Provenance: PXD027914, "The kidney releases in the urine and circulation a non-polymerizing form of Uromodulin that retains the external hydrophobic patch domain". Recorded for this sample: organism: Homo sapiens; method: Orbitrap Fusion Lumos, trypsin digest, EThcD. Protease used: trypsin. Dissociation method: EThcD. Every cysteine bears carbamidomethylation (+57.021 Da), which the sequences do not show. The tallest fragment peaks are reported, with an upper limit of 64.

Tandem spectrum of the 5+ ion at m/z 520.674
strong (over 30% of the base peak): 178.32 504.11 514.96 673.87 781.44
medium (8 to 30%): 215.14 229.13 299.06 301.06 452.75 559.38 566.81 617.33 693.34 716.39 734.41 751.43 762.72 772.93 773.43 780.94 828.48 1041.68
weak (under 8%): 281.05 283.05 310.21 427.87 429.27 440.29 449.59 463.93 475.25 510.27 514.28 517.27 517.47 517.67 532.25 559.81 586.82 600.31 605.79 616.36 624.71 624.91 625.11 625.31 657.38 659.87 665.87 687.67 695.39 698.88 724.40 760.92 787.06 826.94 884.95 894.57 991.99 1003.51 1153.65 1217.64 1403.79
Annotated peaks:
m/z 559.81: y10++
m/z 616.36: y11++ +L
m/z 659.87: y12++ +S
m/z 695.39: y13++ +A
m/z 463.93: y13+++
m/z 760.92: z14++
m/z 532.25: b10++
m/z 605.79: b11++ +F
m/z 427.87: b12+++ +A
m/z 475.25: c9++
m/z 693.34: c13++
m/z 762.72: c21+++
m/z 517.27: precursor-NH3^5
m/z 517.47: precursor-NH3^5 isotope
m/z 517.67: precursor-NH3^5 2nd isotope
Best hit: KPAAPHQSDMFASLPHPVLDELAK, probability 90%
PTMs: none | Chemical formula: C117H183N31O34S | Bonds covered: 7 of 23